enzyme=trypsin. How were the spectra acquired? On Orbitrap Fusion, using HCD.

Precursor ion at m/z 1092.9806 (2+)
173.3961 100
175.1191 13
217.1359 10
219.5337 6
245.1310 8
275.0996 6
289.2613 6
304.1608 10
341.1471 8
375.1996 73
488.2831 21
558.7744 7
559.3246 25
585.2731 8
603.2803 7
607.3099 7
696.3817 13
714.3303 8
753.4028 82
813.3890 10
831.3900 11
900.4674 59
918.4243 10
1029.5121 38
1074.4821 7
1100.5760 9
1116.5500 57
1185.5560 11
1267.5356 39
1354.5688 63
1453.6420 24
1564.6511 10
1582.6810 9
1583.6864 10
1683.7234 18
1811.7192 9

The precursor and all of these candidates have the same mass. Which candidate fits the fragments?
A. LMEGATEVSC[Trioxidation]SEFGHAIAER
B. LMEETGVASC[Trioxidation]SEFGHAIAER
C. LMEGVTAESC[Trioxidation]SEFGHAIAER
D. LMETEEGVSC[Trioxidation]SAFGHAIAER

LMEGATEVSC[Trioxidation]SEFGHAIAER (A). b and y ion matches: 20 for A, 16 for B, 16 for C and 9 for D.

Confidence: 90%
Fragment ions:
- 175.1191: y_1
- 217.1359: a_2
- 245.1310: b_2
- 304.1608: y_2
- 375.1996: y_3
- 488.2831: y_4
- 558.7744: y_10++
- 559.3246: y_5
- 585.2731: b_6-H2O
- 603.2803: b_6
- 696.3817: y_6
- 753.4028: y_7
- 813.3890: b_8-H2O
- 831.3900: b_8
- 900.4674: y_8
- 918.4243: b_9
- 1029.5121: y_9
- 1116.5500: y_10
- 1267.5356: y_11
- 1354.5688: y_12
- 1453.6420: y_13
- 1564.6511: y_14-H2O
- 1582.6810: y_14
- 1583.6864: y_14 isotope
- 1683.7234: y_15